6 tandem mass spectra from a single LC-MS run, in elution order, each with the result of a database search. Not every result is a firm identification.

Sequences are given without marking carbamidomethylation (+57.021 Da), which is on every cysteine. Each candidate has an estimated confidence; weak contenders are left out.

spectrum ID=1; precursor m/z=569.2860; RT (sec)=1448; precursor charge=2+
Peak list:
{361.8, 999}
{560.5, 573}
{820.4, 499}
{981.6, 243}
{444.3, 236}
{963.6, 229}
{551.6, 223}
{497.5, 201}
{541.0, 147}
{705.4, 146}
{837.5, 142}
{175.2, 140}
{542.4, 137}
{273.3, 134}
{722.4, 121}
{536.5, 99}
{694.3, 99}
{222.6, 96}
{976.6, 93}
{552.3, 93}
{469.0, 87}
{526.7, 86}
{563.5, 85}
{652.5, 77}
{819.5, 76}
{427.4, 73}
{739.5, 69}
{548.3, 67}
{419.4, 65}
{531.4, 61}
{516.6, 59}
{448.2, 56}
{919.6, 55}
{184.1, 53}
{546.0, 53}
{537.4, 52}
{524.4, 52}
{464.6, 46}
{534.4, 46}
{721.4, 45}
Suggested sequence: GSGVDYDLRR (0.98)
Theoretical neutral mass: 1136.5574 Da | Error: +0.0 ppm | Intensity explained: 71% | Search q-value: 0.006 | Neutral mass: 1136.557 Da | Residues the ladder does not order: Y6-D7, L8-R9
Annotation:
mz,ion
175.2,y1
184.1,b3-H2O
273.3,a4
361.8,y5^2
419.4,y6^2
427.4,y3-NH3
444.3,y3
469.0,y7^2
497.5,y8^2
541.0,y9^2
542.4,y4-NH3
560.5,parent-H2O^2
694.3,b7
705.4,y5-NH3
722.4,y5
819.5,y6-H2O
820.4,y6-NH3
837.5,y6
919.6,y7-NH3
963.6,b9

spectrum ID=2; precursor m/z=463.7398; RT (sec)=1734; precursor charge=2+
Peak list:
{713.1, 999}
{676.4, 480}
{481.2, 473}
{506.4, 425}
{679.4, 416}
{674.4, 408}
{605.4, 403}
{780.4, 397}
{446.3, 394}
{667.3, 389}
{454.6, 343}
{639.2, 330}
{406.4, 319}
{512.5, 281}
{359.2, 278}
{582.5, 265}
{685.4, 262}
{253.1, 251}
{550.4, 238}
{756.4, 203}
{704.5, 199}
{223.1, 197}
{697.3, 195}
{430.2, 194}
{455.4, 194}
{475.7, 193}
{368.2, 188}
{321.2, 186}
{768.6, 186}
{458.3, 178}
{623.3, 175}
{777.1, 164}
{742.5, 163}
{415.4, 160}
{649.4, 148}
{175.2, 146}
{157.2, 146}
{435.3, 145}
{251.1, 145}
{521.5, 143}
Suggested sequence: DHDLWIK (0.90)
Theoretical neutral mass: 925.4658 Da | Error: -0.8 ppm | Intensity explained: 30% | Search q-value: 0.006 | Neutral mass: 925.465 Da | Residues the ladder does not order: none
Annotation:
mz,ion
253.1,b2
368.2,b3
406.4,y6^2
446.3,y3
454.6,parent-H2O^2
481.2,b4
649.4,b5-H2O
667.3,b5
674.4,y5
780.4,b6

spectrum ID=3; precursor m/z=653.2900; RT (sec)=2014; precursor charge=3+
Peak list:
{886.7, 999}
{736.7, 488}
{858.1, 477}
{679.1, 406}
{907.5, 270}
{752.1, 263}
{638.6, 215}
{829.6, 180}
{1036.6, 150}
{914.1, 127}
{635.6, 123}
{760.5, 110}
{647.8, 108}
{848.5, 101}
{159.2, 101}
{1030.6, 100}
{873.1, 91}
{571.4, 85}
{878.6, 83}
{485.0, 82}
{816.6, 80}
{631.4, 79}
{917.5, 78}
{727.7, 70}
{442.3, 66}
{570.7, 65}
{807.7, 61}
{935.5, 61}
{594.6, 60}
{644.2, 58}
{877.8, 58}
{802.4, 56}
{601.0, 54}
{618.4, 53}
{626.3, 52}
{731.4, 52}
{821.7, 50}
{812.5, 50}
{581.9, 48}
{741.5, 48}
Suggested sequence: WGGWDSEGDRFAFASNR (0.99)
Theoretical neutral mass: 1956.8503 Da | Error: -1.1 ppm | Intensity explained: 56% | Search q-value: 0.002 | Neutral mass: 1956.848 Da | Residues the ladder does not order: G8-D9, F11-R17
Annotation:
mz,ion
159.2,immonium W
485.0,y8^2
570.7,y10^2
626.3,y11-H2O^2
635.6,y11^2
638.6,b11-H2O^2 or b11-NH3^2
679.1,y12^2
736.7,y13^2
812.5,y7
829.6,y14^2
858.1,y15^2
886.7,y16^2

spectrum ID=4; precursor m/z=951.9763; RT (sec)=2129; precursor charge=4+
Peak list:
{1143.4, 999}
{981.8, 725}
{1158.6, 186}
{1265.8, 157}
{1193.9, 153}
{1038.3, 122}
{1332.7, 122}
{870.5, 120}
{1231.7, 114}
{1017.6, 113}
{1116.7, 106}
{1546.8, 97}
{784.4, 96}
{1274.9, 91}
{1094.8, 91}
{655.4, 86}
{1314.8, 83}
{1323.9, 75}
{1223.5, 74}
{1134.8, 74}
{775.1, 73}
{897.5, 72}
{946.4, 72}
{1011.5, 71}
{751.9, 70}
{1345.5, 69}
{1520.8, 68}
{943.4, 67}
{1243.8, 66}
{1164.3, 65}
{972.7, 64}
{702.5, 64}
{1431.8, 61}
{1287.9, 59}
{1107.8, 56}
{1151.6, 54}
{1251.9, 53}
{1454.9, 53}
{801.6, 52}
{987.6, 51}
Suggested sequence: LREELNDFVDSTTPLIPSNDSERETQPTLGFQR (0.90)
Theoretical neutral mass: 3803.8602 Da | Error: +4.2 ppm | Intensity explained: 65% | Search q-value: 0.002 | Neutral mass: 3803.876 Da | Residues the ladder does not order: L1-D7, S11-T12, P17-D20, S21-E22, R23-R33
Annotation:
mz,ion
775.1,y13^2
870.5,b7
981.8,y17^2
1017.6,b8
1038.3,y18^2
1094.8,y19^2
1116.7,b9
1143.4,y20^2
1158.6,y10-H2O
1193.9,y21^2
1231.7,b10
1287.9,y23^2
1314.8,y11-H2O
1332.7,y11
1345.5,y24^2
1520.8,b13

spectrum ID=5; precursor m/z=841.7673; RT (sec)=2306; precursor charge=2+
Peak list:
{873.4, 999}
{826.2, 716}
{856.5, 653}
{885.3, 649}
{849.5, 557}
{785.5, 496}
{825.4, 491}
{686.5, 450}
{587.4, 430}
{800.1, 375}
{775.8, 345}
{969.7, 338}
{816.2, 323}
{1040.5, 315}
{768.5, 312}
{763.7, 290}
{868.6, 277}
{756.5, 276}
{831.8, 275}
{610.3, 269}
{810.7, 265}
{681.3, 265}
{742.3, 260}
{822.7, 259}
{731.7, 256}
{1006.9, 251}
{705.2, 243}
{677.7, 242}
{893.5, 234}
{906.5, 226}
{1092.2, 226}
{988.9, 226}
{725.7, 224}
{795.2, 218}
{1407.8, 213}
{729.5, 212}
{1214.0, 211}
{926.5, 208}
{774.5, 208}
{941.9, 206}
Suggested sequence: none found
Neutral mass: 1681.520 Da

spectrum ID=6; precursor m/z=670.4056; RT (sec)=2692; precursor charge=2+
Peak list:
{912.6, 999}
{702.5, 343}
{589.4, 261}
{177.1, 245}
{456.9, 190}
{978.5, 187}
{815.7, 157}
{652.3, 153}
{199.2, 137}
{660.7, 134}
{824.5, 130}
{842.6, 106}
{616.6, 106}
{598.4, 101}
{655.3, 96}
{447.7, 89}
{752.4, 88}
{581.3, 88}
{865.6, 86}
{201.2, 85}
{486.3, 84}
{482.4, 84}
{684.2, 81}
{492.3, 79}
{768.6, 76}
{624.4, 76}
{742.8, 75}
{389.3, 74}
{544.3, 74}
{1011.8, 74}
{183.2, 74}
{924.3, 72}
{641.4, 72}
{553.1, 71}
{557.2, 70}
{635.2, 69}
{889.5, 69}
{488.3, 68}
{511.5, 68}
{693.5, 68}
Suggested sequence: unassigned
Neutral mass: 1338.797 Da

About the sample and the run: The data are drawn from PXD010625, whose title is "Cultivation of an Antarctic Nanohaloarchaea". The sample: run type: fraction series; organism: Candidatus Nanohaloarchaeum antarcticus with Halorubrum lacusprofundi (enrichment co-culture); material: cells (whole cell protein extract); extract: SDS-PAGE gel slice, in-gel trypsin digest; fraction: gel slice 52-95 kDa. Enzymatic digestion was performed using trypsin. Analysis was carried out on Orbitrap Fusion Lumos. Fragment tolerance: 0.5 m/z.